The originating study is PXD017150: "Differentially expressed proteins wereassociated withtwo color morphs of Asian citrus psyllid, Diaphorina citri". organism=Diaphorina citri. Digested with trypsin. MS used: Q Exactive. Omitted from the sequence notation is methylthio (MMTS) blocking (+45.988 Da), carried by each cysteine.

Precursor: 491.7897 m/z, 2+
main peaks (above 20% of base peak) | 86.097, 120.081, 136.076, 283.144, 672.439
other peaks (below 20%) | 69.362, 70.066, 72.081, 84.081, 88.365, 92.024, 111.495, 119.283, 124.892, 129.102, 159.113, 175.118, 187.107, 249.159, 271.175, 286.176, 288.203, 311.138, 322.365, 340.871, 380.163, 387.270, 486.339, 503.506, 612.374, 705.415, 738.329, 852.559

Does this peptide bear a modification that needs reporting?
No, none to report.

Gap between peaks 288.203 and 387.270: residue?
Subtraction gives 99.067, which matches the residue mass of valine (V) (99.068).

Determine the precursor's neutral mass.
981.565 Da, obtained as 2 × (m/z − 1.00728).

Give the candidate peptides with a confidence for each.
FYSVVVLR
Estimated confidence: 0.99

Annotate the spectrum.
immonium V 72.081; immonium L/I 86.097; immonium F 120.081; immonium Y 136.076; SV-CO internal 159.113; y1 175.118; SV internal 187.107; y2-NH3 271.175; a2 283.144; SVV internal 286.176; y2 288.203; b2 311.138; b3-H2O 380.163; y3 387.270; y4 486.339; y6 672.439

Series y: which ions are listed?
y1, y2, y3, y4 and y6.

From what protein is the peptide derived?
Uncharacterized protein LOC103515448 (LOC103515448, A0A1S3DBV4), residues 134 to 141; the same sequence is also encoded elsewhere (other genes: 1).

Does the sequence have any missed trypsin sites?
Missed cleavages: none.

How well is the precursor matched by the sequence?
m/z (calc) = 491.7897; error = +0.1 ppm.